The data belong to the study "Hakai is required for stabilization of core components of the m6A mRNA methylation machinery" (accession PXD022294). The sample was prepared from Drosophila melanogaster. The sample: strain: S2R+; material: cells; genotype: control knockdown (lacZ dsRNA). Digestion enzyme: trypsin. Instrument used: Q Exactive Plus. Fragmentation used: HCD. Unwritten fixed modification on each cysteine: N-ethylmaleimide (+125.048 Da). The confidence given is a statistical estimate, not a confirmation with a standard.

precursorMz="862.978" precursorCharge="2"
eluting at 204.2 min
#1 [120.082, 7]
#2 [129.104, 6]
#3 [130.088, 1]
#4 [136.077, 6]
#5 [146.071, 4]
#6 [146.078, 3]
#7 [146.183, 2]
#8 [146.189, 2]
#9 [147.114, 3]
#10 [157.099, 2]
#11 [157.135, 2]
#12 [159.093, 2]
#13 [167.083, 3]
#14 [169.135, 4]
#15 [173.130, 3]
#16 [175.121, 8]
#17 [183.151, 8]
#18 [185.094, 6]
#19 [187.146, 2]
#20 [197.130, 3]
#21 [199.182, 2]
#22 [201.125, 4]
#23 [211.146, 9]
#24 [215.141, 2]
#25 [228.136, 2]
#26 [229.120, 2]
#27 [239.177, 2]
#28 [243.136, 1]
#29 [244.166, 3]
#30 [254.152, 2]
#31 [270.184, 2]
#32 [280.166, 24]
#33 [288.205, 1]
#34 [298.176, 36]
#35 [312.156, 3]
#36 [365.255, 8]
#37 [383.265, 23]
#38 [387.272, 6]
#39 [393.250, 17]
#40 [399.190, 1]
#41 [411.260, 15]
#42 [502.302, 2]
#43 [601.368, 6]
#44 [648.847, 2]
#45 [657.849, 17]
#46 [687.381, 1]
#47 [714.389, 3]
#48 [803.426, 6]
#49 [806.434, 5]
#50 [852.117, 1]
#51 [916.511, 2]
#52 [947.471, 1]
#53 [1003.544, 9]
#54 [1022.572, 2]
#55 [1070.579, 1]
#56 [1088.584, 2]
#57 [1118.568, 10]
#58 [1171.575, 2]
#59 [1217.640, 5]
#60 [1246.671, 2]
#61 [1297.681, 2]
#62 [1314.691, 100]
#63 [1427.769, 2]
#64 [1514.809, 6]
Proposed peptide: LPSIPVDSLSDVDVLR (0.99)
Mods: none
Calculated mass: 1723.9356 Da
Matched intensity: 82%
Bonds covered: 14 of 15
Source protein: Huntingtin homolog (htt, Q9U999)
Location: 2863-2878
Protein's organism: Drosophila melanogaster
Order not fixed by the main ion series: S10-D11
Marked peaks: 175.121 y1+, 288.205 y2+, 387.272 y3+, 502.302 y4+, 601.368 y5+, 803.426 y7+, 916.511 y8+, 1003.544 y9+, 1118.568 y10+, 1217.640 y11+, 1314.691 y12+, 657.849 y12++, 1427.769 y13+, 714.389 y13++, 1514.809 y14+, 806.434 y15++, 211.146 b2+, 298.176 b3+, 411.260 b4+, 648.847 y12-H2O++, 280.166 b3-H2O+, 393.250 b4-H2O+, 183.151 a2+, 270.184 a3+, 383.265 a4+, 157.099 int PS-CO, 167.083 int PS-H2O, 169.135 int PV-CO, 173.130 int SI-CO, 185.094 int PS, 197.130 int PV, 201.125 int SI, 312.156 int PVD, 399.190 int PVDS